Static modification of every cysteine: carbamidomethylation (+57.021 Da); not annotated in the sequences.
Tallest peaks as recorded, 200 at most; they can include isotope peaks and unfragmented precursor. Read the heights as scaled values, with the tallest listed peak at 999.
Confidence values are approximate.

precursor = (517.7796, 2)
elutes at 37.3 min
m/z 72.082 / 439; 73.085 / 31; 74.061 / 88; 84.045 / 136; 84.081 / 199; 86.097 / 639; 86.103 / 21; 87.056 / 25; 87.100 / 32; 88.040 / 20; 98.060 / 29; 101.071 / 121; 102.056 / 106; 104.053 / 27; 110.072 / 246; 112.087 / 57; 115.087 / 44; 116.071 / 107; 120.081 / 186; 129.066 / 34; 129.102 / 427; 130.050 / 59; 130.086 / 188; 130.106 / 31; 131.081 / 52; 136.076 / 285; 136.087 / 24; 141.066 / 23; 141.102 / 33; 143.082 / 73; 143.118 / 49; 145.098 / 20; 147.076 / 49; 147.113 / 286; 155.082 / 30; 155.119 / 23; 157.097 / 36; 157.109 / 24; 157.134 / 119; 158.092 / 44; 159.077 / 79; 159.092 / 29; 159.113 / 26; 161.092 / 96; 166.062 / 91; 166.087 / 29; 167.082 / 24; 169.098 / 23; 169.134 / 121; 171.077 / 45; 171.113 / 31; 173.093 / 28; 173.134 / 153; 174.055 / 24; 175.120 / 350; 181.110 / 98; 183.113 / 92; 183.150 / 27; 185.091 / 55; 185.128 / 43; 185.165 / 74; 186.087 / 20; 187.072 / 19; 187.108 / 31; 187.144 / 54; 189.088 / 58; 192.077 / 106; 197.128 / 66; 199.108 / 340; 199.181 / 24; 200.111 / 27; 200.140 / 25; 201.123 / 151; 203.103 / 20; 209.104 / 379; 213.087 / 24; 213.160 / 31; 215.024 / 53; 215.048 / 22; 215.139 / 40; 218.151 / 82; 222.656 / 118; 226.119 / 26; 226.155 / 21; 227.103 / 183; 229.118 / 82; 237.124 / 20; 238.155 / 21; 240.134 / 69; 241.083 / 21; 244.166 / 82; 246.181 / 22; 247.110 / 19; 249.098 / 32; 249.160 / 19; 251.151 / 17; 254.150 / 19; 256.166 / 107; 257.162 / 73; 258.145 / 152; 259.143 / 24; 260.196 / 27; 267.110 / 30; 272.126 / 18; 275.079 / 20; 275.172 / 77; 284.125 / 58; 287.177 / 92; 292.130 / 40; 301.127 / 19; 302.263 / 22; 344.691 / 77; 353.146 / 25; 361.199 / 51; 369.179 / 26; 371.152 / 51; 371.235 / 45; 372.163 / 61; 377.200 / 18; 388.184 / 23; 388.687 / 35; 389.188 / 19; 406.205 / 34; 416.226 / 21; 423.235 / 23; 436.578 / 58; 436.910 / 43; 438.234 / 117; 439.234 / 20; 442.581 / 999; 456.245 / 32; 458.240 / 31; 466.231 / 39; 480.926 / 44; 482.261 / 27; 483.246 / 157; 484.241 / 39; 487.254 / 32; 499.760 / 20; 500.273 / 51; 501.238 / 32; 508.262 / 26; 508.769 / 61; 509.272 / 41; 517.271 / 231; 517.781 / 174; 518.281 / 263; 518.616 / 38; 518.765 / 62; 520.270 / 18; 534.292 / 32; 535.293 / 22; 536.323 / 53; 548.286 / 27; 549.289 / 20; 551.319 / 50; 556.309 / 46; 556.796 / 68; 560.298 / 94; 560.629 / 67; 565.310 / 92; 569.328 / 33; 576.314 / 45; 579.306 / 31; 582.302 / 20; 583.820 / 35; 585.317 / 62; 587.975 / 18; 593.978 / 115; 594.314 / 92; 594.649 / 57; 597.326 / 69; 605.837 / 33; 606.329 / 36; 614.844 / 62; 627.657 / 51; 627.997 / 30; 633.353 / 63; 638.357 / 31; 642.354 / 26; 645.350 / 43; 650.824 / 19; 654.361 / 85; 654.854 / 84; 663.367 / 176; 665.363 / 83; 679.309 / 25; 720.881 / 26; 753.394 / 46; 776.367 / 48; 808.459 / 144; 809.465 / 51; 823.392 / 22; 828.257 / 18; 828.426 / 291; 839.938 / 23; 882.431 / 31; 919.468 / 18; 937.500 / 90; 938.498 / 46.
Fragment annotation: 147.113 is y(1) +K; 275.172 is y(2) +Q; 438.234 is y(3) +Y; 551.319 is y(4) +L; 808.459 is y(7) +GSL; 937.500 is y(8) +E; 227.103 is b(2) +PE; 284.125 is b(3) +G; 484.241 is b(5) +SL; 597.326 is b(6) +L; 129.102 is y(1)-H2O; 130.086 is y(1)-NH3; 257.162 is y(2)-H2O; 258.145 is y(2)-NH3; 534.292 is y(4)-NH3; 353.146 is b(4)-H2O; 466.231 is b(5)-H2O; 199.108 is a(2); 456.245 is a(5); 569.328 is a(6); 517.781 is parent²⁺; 84.045 is immonium E-H2O; 84.081 is immonium K-NH3; 86.097 is immonium L/I; 101.071 is immonium Q; 102.056 is immonium E; 136.076 is immonium Y; 87.100 is immonium L/I+i; 130.106 is y(1)-H2O+i; 200.111 is a(2)+i; 439.234 is y(3)+i; 535.293 is y(4)-NH3+i; 809.465 is y(7)+i; 938.498 is y(8)+i
Peptide candidates:
1) PEGSLLYQK: 99%
PTMs: none
Precursor mass error: +0.2 ppm
Matched intensity: 29%
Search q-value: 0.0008
Observed mass: 1033.545 Da
Residues the ladder does not order: S4-L5

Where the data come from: Sampled organism(s): Ectocarpus siliculosus. The sample: strain: Ec32; material: histones from isolated nuclei; extract: acid-extracted histones, SDS-PAGE gel band, protease digest. Protease: trypsin. Which instrument and fragmentation? Q Exactive HF-X and HCD.